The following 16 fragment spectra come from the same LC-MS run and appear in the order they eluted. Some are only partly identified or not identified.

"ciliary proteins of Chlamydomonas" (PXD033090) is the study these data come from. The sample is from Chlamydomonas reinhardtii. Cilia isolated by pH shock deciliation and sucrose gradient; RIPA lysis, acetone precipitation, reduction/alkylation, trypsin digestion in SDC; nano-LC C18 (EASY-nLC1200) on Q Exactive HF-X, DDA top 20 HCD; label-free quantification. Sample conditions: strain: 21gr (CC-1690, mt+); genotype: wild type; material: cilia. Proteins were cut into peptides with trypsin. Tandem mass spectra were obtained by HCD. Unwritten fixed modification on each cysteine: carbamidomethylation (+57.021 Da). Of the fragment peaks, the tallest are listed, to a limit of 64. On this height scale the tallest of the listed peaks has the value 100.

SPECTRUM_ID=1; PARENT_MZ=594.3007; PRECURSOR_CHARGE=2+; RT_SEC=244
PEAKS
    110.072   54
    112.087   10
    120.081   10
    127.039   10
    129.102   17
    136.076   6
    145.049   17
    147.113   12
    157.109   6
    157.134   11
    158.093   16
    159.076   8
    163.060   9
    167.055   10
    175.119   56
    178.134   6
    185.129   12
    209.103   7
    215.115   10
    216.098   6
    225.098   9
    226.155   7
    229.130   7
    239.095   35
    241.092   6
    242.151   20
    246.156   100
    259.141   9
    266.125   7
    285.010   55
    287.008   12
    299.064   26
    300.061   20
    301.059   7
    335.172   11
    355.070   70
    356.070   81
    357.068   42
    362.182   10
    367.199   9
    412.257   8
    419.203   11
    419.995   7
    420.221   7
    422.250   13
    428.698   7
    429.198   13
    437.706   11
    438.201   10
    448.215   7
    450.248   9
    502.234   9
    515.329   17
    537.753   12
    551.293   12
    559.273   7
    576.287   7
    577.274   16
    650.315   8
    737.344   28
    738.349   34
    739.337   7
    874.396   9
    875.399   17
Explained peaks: 110.07 imm(H), 112.09 imm(R-17), 157.11 y1-18, 157.13 a2, 158.09 y1-17, 175.12 y1, 185.13 b2, 229.13 y2-17, 242.15 b3, 246.16 y2, 266.13 internal-GAH, 422.25 a5, 428.70 y8-18^2, 429.20 y8-18^2+i, 437.71 y8^2, 448.22 y4, 450.25 b5, 650.32 y6, 737.34 y7, 738.35 y7+i, 874.40 y8, 875.40 y8+i
Plausible peptides:
  LAGAHSTTSDAR picked at isotope +1	good, 90%
Backbone bonds with an ion: 8 of 11
Source protein: Cilia- and flagella-associated protein 46 (CFAP46, A8ICS9)
Neutral mass: 1186.587 Da (M+1 peak)

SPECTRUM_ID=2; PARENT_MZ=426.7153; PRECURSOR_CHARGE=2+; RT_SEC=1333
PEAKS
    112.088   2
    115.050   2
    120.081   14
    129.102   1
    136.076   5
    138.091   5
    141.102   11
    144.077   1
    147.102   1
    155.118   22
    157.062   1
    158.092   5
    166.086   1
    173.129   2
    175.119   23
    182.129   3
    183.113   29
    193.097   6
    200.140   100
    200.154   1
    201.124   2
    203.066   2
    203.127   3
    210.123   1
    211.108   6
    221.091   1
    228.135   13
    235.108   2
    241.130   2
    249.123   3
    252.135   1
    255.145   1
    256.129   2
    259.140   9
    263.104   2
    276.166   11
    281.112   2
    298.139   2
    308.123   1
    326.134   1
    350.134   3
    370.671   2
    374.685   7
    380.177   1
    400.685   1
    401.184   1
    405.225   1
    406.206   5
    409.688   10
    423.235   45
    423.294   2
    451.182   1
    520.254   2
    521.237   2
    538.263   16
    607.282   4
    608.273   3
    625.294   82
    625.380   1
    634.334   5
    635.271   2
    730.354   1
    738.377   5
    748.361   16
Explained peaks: 112.09 imm(R-17), 120.08 imm(F), 158.09 y1-17, 173.13 internal-LS-28, 175.12 y1, 183.11 internal-LS-18, 200.14 a2, 201.12 internal-LS, 203.07 internal-SD, 210.12 b2-18, 211.11 b2-17, 228.14 b2, 235.11 internal-DF-28, 249.12 internal-FT, 259.14 y2-17, 263.10 internal-DF, 276.17 y2, 298.14 b3-17, 350.13 internal-SDF, 405.23 y3-18, 406.21 y3-17, 423.24 y3, 451.18 internal-SDFT, 520.25 y4-18, 521.24 y4-17, 538.26 y4, 607.28 y5-18, 608.27 y5-17, 625.29 y5, 738.38 y6
Plausible peptides:
  NLSDFTR	firm, 99%
Backbone bonds with an ion: 6 of 6
Source protein: Cilia- and flagella-associated protein 20 (CFAP20, A8IU92)
Neutral mass: 851.416 Da

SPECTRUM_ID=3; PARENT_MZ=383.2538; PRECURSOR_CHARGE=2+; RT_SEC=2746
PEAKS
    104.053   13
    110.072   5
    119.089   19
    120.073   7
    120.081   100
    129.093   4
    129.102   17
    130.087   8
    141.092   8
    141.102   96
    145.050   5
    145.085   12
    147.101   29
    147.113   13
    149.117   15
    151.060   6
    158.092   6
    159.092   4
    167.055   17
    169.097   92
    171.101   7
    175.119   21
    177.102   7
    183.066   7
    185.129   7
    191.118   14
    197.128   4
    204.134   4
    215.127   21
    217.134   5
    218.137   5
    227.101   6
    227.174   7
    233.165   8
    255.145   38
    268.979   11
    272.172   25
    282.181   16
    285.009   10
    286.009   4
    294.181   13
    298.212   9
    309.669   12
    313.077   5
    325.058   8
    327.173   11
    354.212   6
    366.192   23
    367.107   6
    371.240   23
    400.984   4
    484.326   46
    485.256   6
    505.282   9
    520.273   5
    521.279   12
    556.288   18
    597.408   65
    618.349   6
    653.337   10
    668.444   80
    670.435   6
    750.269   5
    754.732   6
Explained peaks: 141.10 a2, 158.09 y1-17, 169.10 b2, 175.12 y1, 185.13 internal-AL, 197.13 internal-VP, 227.17 internal-LL, 255.15 y2-17, 272.17 y2, 282.18 b3, 298.21 internal-ALL, 354.21 y3-17, 371.24 y3, 484.33 y4, 597.41 y5, 668.44 y6
Plausible peptides:
  PALLVPR	firm, 99%
Backbone bonds with an ion: 6 of 6
Neutral mass: 764.493 Da

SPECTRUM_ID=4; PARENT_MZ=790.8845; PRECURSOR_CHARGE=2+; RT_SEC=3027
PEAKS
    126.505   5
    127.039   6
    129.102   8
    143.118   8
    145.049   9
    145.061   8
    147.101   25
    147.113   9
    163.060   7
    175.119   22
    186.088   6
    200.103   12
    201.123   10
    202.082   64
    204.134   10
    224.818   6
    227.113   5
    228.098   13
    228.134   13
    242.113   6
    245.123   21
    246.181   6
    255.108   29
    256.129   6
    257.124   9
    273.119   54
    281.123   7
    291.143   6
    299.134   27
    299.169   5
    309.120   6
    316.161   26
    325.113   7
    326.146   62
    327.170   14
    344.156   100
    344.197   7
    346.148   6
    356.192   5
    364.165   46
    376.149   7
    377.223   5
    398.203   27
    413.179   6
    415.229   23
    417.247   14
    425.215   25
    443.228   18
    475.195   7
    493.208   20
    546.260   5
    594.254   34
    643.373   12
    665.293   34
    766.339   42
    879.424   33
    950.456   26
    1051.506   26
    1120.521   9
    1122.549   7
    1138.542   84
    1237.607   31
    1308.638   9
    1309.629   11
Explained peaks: 129.10 y1-18, 145.06 b2, 147.11 y1, 186.09 internal-GGA, 200.10 internal-GAA, 202.08 b3, 204.13 y2, 245.12 a4, 255.11 b4-18, 257.12 internal-GGAA, 273.12 b4, 299.17 internal-GAAV, 316.16 a5, 326.15 b5-18, 344.16 b5, 364.17 y3, 415.23 a6, 425.22 b6-18, 443.23 b6, 475.20 y4-18, 493.21 y4, 594.25 y5, 665.29 y6, 766.34 y7, 879.42 y8, 950.46 y9, 1051.51 y10, 1120.52 y11-18, 1138.54 y11, 1237.61 y12, 1308.64 y13
Plausible peptides:
  SGGAAVSTALTATECGK	firm, 99%
Backbone bonds with an ion: 15 of 16
Neutral mass: 1579.754 Da

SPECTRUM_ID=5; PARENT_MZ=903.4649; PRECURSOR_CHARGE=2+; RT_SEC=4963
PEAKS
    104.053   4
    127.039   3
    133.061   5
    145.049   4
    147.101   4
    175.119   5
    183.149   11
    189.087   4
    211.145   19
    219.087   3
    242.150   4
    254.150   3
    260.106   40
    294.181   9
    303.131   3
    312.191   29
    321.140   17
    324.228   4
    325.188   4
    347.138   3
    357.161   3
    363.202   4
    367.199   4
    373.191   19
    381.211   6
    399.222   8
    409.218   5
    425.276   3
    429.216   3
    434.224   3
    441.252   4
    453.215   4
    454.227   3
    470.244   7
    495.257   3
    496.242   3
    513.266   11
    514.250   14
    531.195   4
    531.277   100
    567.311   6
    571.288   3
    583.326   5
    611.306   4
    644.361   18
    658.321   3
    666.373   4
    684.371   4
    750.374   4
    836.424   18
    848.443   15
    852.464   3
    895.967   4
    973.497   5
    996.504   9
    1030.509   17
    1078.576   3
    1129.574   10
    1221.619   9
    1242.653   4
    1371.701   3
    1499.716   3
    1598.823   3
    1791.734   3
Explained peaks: 175.12 y1, 242.15 b3, 409.22 y3, 453.22 b6-17, 470.24 b6, 611.31 y13^2, 852.46 y8, 996.50 y10, 1221.62 y13
Plausible peptides:
  IAGGGNGGPGAGSASTALSFR picked at isotope +1	tentative, 60%
Neutral mass: 1804.915 Da (M+1 peak)

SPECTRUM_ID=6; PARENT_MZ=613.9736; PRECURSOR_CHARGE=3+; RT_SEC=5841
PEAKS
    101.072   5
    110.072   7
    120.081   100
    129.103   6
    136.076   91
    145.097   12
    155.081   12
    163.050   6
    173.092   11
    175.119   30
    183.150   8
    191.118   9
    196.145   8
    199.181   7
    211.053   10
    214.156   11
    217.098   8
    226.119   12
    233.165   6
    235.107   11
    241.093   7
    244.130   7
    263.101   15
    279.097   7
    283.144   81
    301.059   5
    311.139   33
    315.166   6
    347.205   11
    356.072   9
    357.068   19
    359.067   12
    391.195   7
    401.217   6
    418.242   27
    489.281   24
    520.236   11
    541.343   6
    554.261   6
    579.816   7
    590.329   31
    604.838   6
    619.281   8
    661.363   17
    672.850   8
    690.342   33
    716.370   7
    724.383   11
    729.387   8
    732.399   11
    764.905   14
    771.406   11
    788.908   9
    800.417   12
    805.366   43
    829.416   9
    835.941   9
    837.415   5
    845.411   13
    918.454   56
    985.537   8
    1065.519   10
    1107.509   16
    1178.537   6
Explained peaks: 120.08 imm(F), 136.08 imm(Y), 145.10 internal-AT-28, 155.08 internal-AT-18, 173.09 internal-AT, 175.12 y1, 226.12 internal-AAT-18, 235.11 a2, 244.13 internal-AAT, 263.10 b2, 279.10 internal-YD, 315.17 internal-AATA, 347.21 y3, 401.22 y4-17, 418.24 y4, 489.28 y5, 554.26 b9^2, 590.33 y6, 619.28 b5, 661.36 y7, 724.38 y14^2, 732.40 y8, 788.91 y15^2, 829.42 b7, 837.42 y16-18^2, 1107.51 b9, 1178.54 b10
Plausible peptides:
  FDEARPLYDAATAAATR picked at isotope +1	firm, 99%
Backbone bonds with an ion: 11 of 16
Source protein: AAA+ ATPase domain-containing protein (CHLRE_17g747247v5, A0A2K3CS49)
Neutral mass: 1838.899 Da (M+1 peak)

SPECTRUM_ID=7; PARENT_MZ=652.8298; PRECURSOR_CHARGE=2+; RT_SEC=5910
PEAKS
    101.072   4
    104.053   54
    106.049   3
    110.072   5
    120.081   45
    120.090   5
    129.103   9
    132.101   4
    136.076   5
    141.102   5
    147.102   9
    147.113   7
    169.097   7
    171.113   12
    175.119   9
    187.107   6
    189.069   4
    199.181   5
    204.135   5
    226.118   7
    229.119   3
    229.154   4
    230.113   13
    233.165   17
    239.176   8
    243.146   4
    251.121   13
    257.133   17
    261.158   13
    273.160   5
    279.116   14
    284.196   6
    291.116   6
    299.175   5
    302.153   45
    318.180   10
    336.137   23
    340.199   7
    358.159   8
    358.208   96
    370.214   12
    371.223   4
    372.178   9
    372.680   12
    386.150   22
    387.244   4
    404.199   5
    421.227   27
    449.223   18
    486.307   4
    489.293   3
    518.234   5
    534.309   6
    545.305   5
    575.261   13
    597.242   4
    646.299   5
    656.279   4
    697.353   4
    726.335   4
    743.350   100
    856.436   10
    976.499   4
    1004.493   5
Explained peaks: 104.05 imm(M), 120.08 imm(F), 129.10 y1-18, 141.10 internal-PA-28, 147.11 y1, 169.10 internal-PA, 171.11 b2, 187.11 y2-17, 189.07 internal-GM, 204.14 y2, 226.12 internal-PAG, 243.15 y3-18, 251.12 internal-MF-28, 261.16 y3, 279.12 internal-MF, 302.15 b3, 336.14 internal-GMF, 340.20 y4-18, 358.21 y4, 372.18 y8^2, 386.15 internal-PAGC, 421.23 a4, 449.22 b4, 518.23 y5, 575.26 y6, 646.30 y7, 743.35 y8, 856.44 y9
Plausible peptides:
  LGMFIPAGCPGGK	firm, 99%
Backbone bonds with an ion: 11 of 12
Source protein: Uncharacterized protein (CHLRE_02g144450v5, A8J0T8)
Neutral mass: 1303.645 Da

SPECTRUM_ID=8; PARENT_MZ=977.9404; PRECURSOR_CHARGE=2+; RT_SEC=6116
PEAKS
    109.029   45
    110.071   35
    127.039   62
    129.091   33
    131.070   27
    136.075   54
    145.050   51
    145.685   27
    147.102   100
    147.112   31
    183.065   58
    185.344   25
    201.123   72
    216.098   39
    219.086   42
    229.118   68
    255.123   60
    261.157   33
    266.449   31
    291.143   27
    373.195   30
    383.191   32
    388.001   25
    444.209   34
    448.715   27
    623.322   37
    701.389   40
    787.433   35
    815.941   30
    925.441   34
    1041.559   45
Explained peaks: 110.07 imm(H), 136.08 imm(Y), 147.11 y1, 201.12 a2, 229.12 b2, 261.16 y2, 444.21 b4
Plausible peptides:
  DLSQM[Oxidation]YQDSHMLDLNK picked at isotope +1	tentative, 40%
  DLSQMYQDSHM[Oxidation]LDLNK picked at isotope +1	speculative, 15%
Neutral mass: 1953.866 Da (M+1 peak)

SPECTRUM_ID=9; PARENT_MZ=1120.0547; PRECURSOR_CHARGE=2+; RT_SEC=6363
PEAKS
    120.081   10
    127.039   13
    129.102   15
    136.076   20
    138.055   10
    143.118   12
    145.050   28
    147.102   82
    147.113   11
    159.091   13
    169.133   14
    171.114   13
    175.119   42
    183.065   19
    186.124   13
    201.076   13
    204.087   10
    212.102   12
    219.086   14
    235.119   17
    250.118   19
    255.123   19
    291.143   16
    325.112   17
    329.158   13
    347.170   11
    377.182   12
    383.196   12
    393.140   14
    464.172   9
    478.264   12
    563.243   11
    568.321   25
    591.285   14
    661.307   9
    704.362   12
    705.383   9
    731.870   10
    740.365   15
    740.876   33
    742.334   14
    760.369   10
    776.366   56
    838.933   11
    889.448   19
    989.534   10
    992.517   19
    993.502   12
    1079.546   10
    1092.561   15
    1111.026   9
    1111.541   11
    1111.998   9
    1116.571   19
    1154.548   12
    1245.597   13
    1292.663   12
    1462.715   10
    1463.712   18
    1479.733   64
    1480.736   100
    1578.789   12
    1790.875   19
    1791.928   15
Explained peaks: 120.08 imm(F), 136.08 imm(Y), 143.12 a2, 171.11 b2, 175.12 y1, 212.10 internal-PGG, 393.14 internal-YDN, 563.24 b5, 591.29 internal-PHEQV, 661.31 y6-18, 731.87 b13^2, 740.37 y13^2, 742.33 b7-17, 776.37 y7, 889.45 y8, 1111.03 precursor-17^2, 1116.57 y10, 1245.60 y11, 1462.72 b13, 1463.71 b13+i, 1479.73 y13, 1480.74 y13+i, 1578.79 y14
Plausible peptides:
  AVYDNPVPHEQVLPGGFQDR picked at isotope +1	good, 90%
Backbone bonds with an ion: 9 of 19
Source protein: Uncharacterized protein (CHLRE_12g555950v5, A0A2K3D5V4)
Neutral mass: 2238.095 Da (M+1 peak)

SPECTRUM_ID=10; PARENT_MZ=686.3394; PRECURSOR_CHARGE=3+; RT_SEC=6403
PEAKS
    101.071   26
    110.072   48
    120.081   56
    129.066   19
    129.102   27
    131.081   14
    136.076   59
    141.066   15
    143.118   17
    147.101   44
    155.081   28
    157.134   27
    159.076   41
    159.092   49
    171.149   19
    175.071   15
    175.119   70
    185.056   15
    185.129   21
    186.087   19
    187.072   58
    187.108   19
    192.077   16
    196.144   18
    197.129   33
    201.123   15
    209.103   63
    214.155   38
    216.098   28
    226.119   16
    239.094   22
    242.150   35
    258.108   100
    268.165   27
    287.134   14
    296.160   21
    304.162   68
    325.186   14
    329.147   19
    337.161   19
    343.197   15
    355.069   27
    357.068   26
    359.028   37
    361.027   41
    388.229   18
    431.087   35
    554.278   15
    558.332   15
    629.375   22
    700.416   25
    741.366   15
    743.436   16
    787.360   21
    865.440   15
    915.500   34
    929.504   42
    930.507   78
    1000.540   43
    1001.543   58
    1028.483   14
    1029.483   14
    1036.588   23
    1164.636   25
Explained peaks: 101.07 a1, 110.07 imm(H), 175.12 y1, 214.16 a2, 242.15 b2, 287.13 y2-17, 296.16 b3-17, 304.16 y2, 787.36 y13^2, 1028.48 y8, 1029.48 y8+i
Plausible peptides:
  QLAGISMQAQHDMILDER picked at isotope +1	fair, 65%
Neutral mass: 2055.996 Da (M+1 peak)

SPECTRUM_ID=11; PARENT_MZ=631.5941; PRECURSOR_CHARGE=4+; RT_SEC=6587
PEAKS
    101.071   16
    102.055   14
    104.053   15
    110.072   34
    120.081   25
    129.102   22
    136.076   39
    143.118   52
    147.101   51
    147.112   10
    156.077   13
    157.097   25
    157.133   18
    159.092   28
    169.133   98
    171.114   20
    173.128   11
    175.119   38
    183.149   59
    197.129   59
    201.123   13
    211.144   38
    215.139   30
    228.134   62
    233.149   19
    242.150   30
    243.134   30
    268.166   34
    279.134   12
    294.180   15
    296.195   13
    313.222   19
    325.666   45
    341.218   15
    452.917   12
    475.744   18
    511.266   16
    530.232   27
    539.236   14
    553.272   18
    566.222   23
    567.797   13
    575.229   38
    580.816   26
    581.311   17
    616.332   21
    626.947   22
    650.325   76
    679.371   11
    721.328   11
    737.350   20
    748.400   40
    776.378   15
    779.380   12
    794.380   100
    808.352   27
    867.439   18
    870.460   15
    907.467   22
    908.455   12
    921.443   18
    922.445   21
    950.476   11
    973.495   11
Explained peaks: 101.07 imm(Q), 110.07 imm(H), 136.08 imm(Y), 143.12 a2, 171.11 b2, 175.12 y1, 242.15 internal-AIG, 268.17 b3, 294.18 internal-PVP, 325.67 y5^2, 553.27 y4, 650.33 y5, 679.37 internal-PLPPHH, 737.35 y6, 794.38 y7, 867.44 y16-18^2, 907.47 y8, 973.50 y18^2
Plausible peptides:
  GLPVPLPPHHTSPITAIGSPYQSR picked at isotope +1	good, 90%
Backbone bonds with an ion: 9 of 23
Source protein: WD repeat-containing protein 54 beta-propeller domain-containing protein (CHLRE_16g694402v5, A0A2K3CSD8)
Neutral mass: 2522.347 Da (M+1 peak)

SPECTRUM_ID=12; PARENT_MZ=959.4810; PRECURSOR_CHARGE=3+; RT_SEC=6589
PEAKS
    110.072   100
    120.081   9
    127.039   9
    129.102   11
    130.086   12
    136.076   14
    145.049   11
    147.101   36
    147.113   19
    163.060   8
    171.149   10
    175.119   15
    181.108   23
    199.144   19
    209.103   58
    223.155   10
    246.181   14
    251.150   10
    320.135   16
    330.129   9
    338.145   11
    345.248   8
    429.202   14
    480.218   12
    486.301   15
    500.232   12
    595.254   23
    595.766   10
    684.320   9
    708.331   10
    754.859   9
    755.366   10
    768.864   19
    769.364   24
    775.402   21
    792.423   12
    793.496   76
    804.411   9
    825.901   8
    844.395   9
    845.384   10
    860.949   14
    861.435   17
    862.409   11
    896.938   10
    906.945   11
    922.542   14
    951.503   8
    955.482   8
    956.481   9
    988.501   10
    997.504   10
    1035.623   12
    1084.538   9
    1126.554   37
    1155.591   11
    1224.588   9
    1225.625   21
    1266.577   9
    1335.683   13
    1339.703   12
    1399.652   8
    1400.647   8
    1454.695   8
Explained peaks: 110.07 imm(H), 120.08 imm(F), 129.10 y1-18, 130.09 y1-17, 136.08 imm(Y), 147.11 y1, 171.15 internal-VV-28, 181.11 a2, 199.14 internal-VV, 209.10 b2, 223.16 internal-LH-28, 246.18 y2, 251.15 internal-LH, 320.14 b3-18, 338.15 b3, 345.25 y3, 480.22 b5, 595.25 b6, 595.77 b11^2, 708.33 b7, 769.36 b14^2, 775.40 y7-17, 792.42 y7, 825.90 b15^2, 845.38 b8, 896.94 b17^2, 955.48 y8, 956.48 y8+i, 1084.54 y19^2, 1225.63 y11, 1400.65 b13
Plausible peptides:
  HAEAADLHN[Deamidated]ETPLHIAAQYGQFDVVK picked at isotope +1	fair, 80%
  HAEAADLHNETPLHIAAQYGQFDVVK picked at isotope +2	speculative, 5%
Source protein: Uncharacterized protein (CHLRE_02g105300v5, A8I471)
Neutral mass: 2875.421 Da (M+1 peak)

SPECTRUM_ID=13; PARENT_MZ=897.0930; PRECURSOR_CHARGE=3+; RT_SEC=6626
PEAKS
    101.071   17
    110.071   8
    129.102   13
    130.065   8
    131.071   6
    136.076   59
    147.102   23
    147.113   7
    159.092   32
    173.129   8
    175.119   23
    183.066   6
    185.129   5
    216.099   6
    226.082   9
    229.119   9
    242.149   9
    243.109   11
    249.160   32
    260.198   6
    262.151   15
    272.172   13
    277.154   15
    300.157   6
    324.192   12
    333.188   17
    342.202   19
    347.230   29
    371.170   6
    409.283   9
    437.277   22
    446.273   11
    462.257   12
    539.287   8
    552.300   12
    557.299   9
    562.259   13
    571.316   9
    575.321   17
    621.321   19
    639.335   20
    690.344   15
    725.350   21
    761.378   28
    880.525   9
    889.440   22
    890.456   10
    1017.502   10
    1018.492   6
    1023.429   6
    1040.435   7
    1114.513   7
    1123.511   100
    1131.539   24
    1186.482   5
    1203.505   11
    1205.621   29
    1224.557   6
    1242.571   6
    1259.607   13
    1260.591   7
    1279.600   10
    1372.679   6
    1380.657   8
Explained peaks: 101.07 imm(Q), 136.08 imm(Y), 175.12 y1, 249.16 a2, 262.15 y2, 277.15 b2, 333.19 y3, 371.17 internal-QNQ, 446.27 y4, 557.30 y5-18, 575.32 y5, 690.34 y6, 761.38 y7, 889.44 y8, 1017.50 y9, 1040.44 b8, 1114.51 y10-17, 1131.54 y10, 1186.48 b9-17, 1203.51 b9, 1242.57 y11-17, 1259.61 y11, 1372.68 y12
Plausible peptides:
  YIEDQYNNYLLQNQQADELASR picked at isotope +1	firm, 99%
Backbone bonds with an ion: 15 of 21
Source protein: Intraflagellar transport protein 172 (IFT172, Q5DM57)
Neutral mass: 2688.257 Da (M+1 peak)

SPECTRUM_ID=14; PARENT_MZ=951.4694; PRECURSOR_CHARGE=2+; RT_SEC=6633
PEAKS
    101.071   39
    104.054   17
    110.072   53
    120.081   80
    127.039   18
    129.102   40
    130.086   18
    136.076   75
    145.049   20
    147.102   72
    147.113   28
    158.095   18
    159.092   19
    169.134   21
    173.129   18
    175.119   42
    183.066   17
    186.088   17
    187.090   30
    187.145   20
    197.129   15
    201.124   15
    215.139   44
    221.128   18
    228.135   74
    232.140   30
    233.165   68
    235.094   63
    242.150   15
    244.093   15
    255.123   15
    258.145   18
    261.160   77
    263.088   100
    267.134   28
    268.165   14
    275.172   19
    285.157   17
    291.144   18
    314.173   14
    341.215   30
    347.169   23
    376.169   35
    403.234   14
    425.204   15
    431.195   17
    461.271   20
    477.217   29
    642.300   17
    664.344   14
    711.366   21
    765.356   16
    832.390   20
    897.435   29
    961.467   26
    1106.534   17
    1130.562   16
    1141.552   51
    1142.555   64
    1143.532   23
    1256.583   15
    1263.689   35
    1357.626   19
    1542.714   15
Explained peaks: 101.07 imm(Q), 120.08 imm(F), 129.10 y1-18, 130.09 y1-17, 136.08 imm(Y), 147.11 y1, 233.17 a2, 258.15 y2-17, 261.16 b2, 275.17 y2, 285.16 internal-VGQ, 431.20 internal-PFGE, 461.27 y4, 711.37 y6, 897.44 y8, 1141.55 y10, 1142.56 y10+i, 1256.58 y11, 1357.63 y12, 1542.71 y14
Plausible peptides:
  LFVGQTN[Deamidated]PFGESYSVQK	firm, 98%
Backbone bonds with an ion: 10 of 16
Source protein: Uncharacterized protein (CHLRE_02g091900v5, A0A2K3E1D8)
Neutral mass: 1900.924 Da

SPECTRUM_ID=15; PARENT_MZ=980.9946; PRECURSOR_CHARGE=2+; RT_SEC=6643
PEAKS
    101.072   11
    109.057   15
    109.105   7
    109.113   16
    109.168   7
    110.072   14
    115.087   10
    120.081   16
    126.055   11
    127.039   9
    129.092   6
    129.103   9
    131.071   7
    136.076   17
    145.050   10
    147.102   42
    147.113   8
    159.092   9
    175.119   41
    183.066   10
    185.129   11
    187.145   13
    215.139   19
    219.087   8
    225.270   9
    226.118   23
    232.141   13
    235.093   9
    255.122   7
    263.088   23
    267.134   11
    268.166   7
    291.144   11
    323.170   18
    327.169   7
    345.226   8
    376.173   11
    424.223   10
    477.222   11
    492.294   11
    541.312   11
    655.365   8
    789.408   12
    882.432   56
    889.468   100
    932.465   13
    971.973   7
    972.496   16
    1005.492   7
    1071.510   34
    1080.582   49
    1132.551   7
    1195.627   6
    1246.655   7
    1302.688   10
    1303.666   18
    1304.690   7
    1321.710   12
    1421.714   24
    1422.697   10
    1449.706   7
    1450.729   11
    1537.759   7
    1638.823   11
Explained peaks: 101.07 imm(Q), 110.07 imm(H), 120.08 imm(F), 136.08 imm(Y), 175.12 y1, 232.14 y2, 323.17 b3, 327.17 internal-PQT, 345.23 y3, 424.22 b4, 492.29 y4, 655.37 y5, 889.47 y7, 971.97 precursor-17^2, 1071.51 b10, 1132.55 y9, 1449.71 y12
Plausible peptides:
  PPQTSFGLQDPHYFLGR picked at isotope +1	firm, 98%
Backbone bonds with an ion: 10 of 16
Source protein: Microtubule-associated protein EB1 (CHLRE_17g741200v5, Q84TR5)
Neutral mass: 1959.975 Da (M+1 peak)

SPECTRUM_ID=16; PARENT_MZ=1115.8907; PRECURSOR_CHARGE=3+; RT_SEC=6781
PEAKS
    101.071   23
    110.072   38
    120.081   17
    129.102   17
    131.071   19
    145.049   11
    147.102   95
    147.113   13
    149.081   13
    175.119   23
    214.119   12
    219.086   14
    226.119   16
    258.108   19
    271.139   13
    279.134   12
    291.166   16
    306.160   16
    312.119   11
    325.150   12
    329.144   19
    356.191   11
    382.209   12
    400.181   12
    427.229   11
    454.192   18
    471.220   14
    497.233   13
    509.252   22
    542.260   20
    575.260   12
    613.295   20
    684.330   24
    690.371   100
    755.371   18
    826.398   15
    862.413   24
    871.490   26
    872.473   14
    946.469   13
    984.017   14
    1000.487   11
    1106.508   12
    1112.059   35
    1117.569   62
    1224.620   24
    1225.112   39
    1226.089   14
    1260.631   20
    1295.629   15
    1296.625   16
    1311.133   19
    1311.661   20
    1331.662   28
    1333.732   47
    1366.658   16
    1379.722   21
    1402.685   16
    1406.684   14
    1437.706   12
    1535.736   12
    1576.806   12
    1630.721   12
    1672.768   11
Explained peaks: 101.07 imm(Q), 110.07 imm(H), 120.08 imm(F), 129.10 y1-18, 147.11 y1, 214.12 internal-AAA, 271.14 b3, 329.14 internal-AQE, 400.18 b4, 454.19 b5-17, 471.22 b5, 542.26 b6, 613.30 b7, 684.33 b8, 755.37 b9, 826.40 b10, 1000.49 y9, 1112.06 y21^2, 1224.62 y23^2, 1225.11 y23^2+i, 1295.63 y25^2, 1366.66 y27^2, 1437.71 y29^2
Plausible peptides:
  AAQEAAAAAAAPQPGPHVAFSSPFVSLACHVGEK picked at isotope +1	tentative, 50%
  AAQEAAAAAAAPQ[Deamidated]PGPHVAFSSPFVSLACHVGEK	tentative, 40%
Source protein: Uncharacterized protein (CHLRE_04g224250v5, A0A2K3DUG8)
Neutral mass: 3344.650 Da (M+1 peak)